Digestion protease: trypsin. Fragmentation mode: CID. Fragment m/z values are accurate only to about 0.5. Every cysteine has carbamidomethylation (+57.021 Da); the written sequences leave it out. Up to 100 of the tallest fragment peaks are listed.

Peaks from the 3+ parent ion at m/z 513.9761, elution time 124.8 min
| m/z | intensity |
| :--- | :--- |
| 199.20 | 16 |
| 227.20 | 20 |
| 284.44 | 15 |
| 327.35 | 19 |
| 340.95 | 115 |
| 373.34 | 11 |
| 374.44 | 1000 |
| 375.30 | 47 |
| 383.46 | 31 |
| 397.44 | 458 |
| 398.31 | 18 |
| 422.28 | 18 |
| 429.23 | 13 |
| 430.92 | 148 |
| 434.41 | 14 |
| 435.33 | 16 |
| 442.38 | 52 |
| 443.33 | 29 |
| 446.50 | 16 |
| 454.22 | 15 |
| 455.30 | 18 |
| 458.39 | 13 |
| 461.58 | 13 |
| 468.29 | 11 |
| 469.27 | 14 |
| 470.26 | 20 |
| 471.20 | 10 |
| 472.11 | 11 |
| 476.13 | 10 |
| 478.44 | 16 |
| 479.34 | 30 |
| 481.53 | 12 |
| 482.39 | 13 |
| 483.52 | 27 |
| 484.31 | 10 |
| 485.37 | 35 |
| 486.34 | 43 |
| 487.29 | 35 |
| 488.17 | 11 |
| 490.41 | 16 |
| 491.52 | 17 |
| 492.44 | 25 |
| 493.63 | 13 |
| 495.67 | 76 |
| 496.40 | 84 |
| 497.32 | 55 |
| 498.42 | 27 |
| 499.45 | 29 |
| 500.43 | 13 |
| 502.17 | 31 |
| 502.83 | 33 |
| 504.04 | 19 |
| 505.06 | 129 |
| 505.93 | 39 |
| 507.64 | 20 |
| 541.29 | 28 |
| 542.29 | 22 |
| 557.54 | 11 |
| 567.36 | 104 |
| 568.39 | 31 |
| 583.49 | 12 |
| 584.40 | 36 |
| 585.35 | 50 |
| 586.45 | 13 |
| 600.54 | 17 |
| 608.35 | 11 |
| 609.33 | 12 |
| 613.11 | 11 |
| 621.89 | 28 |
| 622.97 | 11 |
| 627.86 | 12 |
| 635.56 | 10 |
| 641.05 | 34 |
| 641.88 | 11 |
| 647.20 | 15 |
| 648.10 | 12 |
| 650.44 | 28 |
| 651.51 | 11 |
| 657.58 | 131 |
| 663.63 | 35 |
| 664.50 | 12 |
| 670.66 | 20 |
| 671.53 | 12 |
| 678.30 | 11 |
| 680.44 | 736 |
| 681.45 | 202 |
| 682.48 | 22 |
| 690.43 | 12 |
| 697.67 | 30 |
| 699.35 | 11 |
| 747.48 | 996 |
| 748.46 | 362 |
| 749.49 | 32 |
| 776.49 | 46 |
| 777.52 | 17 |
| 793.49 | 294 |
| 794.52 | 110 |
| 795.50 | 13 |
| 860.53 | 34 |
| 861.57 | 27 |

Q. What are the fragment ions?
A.
650.44 y5
747.48 y6 +P
374.44 y6(2+)
860.53 y7 +L
430.92 y7(2+)
657.58 y11(2+)
567.36 b5
680.44 b6 +L
340.95 b6(2+)
793.49 b7 +L
397.44 b7(2+)
584.40 b10(2+) +PYN
641.05 b11(2+) +I
776.49 b7-NH3
568.39 b5+i
651.51 y5+i
681.45 b6+i
748.46 y6+i
777.52 b7-NH3+i
794.52 b7+i

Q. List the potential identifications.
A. {"ILNPELLPYNIIK": "very strong, 99%"}

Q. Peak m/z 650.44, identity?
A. The peak at m/z 650.44 is y5: the last 5 residues (YNIIK), charge 1+.

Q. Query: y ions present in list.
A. y5, y6, y7 and y11.

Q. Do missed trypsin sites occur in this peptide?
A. No, none.